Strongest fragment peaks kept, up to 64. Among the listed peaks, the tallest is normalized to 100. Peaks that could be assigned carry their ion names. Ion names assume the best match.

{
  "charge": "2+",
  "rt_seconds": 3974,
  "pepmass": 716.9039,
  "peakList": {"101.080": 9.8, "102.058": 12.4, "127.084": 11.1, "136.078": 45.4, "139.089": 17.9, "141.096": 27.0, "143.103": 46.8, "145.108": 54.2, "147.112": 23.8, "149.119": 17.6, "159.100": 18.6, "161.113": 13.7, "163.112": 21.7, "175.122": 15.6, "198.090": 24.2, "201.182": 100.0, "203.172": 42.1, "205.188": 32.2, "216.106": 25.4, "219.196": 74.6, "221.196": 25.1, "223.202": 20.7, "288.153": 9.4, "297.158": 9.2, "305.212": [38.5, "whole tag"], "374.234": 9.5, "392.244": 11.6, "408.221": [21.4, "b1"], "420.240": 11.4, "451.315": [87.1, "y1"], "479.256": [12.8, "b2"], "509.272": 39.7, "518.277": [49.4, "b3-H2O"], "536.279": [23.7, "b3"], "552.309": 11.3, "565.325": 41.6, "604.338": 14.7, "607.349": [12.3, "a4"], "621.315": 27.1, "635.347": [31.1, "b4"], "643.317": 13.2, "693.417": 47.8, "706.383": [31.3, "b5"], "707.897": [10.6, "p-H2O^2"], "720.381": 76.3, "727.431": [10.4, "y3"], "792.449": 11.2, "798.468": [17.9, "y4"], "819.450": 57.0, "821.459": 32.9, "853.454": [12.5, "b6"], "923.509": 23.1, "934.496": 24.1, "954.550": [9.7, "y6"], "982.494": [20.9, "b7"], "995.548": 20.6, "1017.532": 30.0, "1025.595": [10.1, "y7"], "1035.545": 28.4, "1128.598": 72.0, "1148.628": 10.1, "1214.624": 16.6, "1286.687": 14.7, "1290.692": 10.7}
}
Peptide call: [iTRAQ8plex]-CAGVAFEK[iTRAQ8plex] 99%
Modifications: an iTRAQ 8-plex tag on the N-terminus and an iTRAQ 8-plex tag on K8
Monoisotopic mass: 1431.8005 Da
Mass error: -5.1 ppm
Intensity explained: 23%
Bond coverage: 7 of 7

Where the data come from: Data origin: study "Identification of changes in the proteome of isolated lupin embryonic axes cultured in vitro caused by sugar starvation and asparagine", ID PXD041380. Species listed for the study: Lupinus albus and Lupinus mutabilis. The sample: material: embryonic axes; time: 96 h in vitro culture; medium: Heller medium. Protein cleavage by trypsin. Acquired on Q Exactive.